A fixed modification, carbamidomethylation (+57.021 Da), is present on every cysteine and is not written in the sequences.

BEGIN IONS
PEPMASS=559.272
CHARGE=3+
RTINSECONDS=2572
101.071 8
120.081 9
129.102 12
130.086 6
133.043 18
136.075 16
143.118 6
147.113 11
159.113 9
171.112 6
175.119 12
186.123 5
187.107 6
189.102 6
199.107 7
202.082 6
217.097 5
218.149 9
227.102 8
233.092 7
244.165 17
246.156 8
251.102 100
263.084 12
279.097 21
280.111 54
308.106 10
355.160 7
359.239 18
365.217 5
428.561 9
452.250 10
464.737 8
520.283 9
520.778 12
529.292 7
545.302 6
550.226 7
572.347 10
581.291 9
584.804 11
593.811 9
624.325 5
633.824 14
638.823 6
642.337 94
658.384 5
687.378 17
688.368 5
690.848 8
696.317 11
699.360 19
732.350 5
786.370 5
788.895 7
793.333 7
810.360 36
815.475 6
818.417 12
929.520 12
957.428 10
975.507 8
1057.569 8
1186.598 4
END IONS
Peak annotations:
| m/z | ion |
|---|---|
| 175.119 | y1 |
| 246.156 | y2 |
| 359.239 | y3 |
| 572.347 | y5 |
| 687.378 | y6 |
| 815.475 | y7 |
| 929.520 | y8 |
| 1057.569 | y9 |
| 529.292 | y9^2 |
| 593.811 | y10^2 |
| 642.337 | y11^2 |
| 428.561 | y11^3 |
| 699.360 | y12^2 |
| 279.097 | b2 |
| 520.283 | y9-H2O^2 |
| 520.778 | y9-NH3^2 |
| 584.804 | y10-H2O^2 |
| 633.824 | y11-NH3^2 |
| 690.848 | y12-NH3^2 |
| 251.102 | a2 |
| 199.107 | internal PE-CO |
| 227.102 | internal PE |
| 355.160 | internal PEQ |
| 101.071 | imm Q |
| 136.075 | imm Y |
Putative peptide: DYNPEQNKDNVLAR
Probability: 0.99
Mods: none
Calculated mass: 1674.7962 Da
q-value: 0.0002
Source protein: Photosystem I P700 chlorophyll a apoprotein A2 (psaB, P06408)
Location: 397-410
Order not fixed by the main ion series: D1-Y2, N10-V11

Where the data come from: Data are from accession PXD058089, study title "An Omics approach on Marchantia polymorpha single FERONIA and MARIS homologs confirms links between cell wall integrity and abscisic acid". The sample under study is from Marchantia polymorpha. Sample conditions: run type: fraction series; material: thallus with rhizoids; pooled conditions: Tak-1, Tak-2, Mpfer-1, Mpmri-1; extract: strong cation exchange fractionation; fraction: SCX fraction 5. enzyme=trypsin. Fragmentation: HCD; instrument: Q Exactive Plus.